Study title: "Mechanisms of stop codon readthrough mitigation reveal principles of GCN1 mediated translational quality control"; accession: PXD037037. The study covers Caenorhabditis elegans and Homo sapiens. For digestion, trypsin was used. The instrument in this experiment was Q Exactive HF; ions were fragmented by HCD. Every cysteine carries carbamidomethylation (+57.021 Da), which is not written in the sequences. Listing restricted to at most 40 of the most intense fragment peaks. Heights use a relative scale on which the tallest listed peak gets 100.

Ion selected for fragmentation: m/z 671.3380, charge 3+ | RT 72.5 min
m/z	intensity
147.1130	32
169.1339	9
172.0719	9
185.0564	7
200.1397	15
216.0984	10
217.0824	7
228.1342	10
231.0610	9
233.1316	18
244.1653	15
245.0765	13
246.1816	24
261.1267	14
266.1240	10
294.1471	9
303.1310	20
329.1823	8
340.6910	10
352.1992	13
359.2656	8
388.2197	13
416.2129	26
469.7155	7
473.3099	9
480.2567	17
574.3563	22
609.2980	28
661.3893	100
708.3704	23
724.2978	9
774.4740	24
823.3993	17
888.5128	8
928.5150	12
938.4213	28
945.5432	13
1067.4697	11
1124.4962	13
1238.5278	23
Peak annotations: y1 +K at 147.1130; y2 +V at 246.1816; y3 +I at 359.2656; y4 +N at 473.3099; y5 +T at 574.3563; y6 +S at 661.3893; y7 +I at 774.4740; y8 +N at 888.5128; y9 +G at 945.5432; b3 +LTH at 352.1992; b4 +Q at 480.2567; b5 +E at 609.2980; b6 +V at 708.3704; b7 +D at 823.3993; b8 +D at 938.4213; b8²⁺ at 469.7155; b9 +E at 1067.4697; b10 +G at 1124.4962; b11 +N at 1238.5278; y9-NH3 at 928.5150; internal GN at 172.0719; internal NI-CO at 200.1397; internal TN at 216.0984; internal DE-CO at 217.0824; internal NI at 228.1342; internal DD at 231.0610; internal DE at 245.0765; internal HQ at 266.1240; internal STN at 303.1310; internal TNI at 329.1823; internal NIST at 416.2129
Proposed peptides:
1. LTHQEVDDEGNISTNIVK [99%]
Modifications: none; Molecular formula: C84H138N24O33; Error: +3.2 ppm; Cleavages seen: 15 of 17; Taxon: Caenorhabditis elegans; Observed mass: 2010.992 Da; Stretches of unproven order: L1-H3